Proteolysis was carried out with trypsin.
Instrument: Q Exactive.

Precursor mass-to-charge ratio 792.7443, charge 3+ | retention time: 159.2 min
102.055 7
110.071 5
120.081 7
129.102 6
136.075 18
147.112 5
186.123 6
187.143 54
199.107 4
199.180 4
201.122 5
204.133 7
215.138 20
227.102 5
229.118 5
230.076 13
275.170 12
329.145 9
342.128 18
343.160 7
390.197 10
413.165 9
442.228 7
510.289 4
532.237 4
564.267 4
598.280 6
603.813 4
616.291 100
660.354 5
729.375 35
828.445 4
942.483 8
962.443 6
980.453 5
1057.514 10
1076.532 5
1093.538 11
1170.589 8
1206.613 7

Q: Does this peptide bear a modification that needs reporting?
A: No reportable modification.

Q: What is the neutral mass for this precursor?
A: M = (m/z − 1.00728) × 3 = 2375.211 Da.

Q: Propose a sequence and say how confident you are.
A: TIEGYVTSELIIDNVIPEDAGK (confidence 99%)

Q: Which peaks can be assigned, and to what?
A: 102.055 imm. E; 129.102 y1-H2O+; 136.075 imm. Y; 147.112 y1+; 186.123 y2-H2O+; 187.143 a2+; 199.107 int. PE-CO; 201.122 int. VT; 204.133 y2+; 215.138 b2+; 227.102 int. PE; 229.118 int. ID; 230.076 int. DN; 275.170 y3+; 329.145 int. DNV; 342.128 int. PED; 343.160 int. IDN; 390.197 y4+; 413.165 int. PEDA; 442.228 int. IDNV; 564.267 b5+; 598.280 y6-H2O+; 616.291 y6+; 729.375 y7+; 828.445 y8+; 942.483 y9+; 962.443 b9-H2O+; 980.453 b9+; 1057.514 y10+; 1093.538 b10+; 1170.589 y11+; 1206.613 b11+